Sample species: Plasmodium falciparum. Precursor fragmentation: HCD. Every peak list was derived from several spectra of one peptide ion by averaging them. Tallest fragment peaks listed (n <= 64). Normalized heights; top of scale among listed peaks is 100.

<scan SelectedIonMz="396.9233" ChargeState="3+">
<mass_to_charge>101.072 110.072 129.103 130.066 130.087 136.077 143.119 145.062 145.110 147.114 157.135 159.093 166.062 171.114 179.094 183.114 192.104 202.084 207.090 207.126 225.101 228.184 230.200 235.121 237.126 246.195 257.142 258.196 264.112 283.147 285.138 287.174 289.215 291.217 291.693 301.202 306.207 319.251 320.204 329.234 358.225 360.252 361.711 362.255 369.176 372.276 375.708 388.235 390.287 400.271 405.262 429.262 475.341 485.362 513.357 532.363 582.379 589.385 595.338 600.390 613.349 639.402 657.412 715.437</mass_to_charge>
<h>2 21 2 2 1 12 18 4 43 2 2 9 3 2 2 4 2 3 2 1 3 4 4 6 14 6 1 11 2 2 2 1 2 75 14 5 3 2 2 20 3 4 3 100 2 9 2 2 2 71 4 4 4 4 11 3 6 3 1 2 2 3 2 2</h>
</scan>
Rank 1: (+144.10)-IAALSGGIAK(+144.10)
How sure: 99%
Modifications: an iTRAQ 4-plex tag on the N-terminus and an iTRAQ 4-plex tag on K10
Elemental formula: C48[13C]6H97N13[15N]2O14
Share of listed intensity explained: 70%
Identified fragments:
291.217: y1 +K(+144.10)
362.255: y2 +A
475.341: y3 +I
532.363: y4 +G
589.385: y5 +G
258.196: b1 +(+144.10)-I
329.234: b2 +A
400.271: b3 +A
513.357: b4 +L
600.390: b5 +S
657.412: b6 +G
582.379: b5-H2O
639.402: b6-H2O
230.200: a1
372.276: a3
485.362: a4
143.119: internal GI-CO
145.062: internal SG
171.114: internal GI
202.084: internal SGG
145.110: cleaved tag